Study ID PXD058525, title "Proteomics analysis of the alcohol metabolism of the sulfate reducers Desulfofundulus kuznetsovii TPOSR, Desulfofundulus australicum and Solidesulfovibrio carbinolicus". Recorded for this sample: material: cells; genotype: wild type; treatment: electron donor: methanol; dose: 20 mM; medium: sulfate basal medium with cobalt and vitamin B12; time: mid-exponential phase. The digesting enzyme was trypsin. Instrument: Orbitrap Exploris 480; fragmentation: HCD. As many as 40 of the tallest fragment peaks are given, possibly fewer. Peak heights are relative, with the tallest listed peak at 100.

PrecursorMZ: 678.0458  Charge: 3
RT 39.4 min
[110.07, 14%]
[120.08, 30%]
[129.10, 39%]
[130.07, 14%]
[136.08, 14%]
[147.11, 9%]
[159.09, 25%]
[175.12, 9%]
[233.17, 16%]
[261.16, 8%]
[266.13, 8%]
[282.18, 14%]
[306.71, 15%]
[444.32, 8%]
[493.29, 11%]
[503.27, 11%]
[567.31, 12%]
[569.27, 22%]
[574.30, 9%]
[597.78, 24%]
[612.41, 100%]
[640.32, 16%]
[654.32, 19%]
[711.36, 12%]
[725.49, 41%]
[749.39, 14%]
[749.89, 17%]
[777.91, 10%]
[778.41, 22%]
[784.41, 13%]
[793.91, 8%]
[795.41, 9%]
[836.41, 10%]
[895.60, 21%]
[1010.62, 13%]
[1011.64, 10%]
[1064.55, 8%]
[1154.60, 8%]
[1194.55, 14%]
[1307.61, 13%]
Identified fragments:
| m/z | ion |
|---|---|
| 110.07 | immonium H |
| 129.10 | y1-H2O |
| 147.11 | y1 |
| 159.09 | immonium W |
| 266.13 | int(HQ) |
| 282.18 | int(IPA) |
| 306.71 | y6²⁺ |
| 444.32 | y4 |
| 493.29 | b4 |
| 569.27 | b9²⁺ |
| 597.78 | b10²⁺ |
| 612.41 | y6 |
| 654.32 | b11²⁺ |
| 725.49 | y7 |
| 836.41 | b7 |
| 895.60 | y9 |
| 1010.62 | y10 |
| 1194.55 | b10 |
| 1307.61 | b11 |
Peptide: VKHQPMDWDGIIPALLAK (confidence 0.99)
Modified residues: none; Chemical formula: C94H150N24O24S; Intensity explained: 61%; Backbone bonds with an ion: 9 of 17; Source protein: Amino acid ABC transporter substrate-binding protein (C3Y92_06655, A0A4P6HIF3); Precursor neutral mass: 2031.116 Da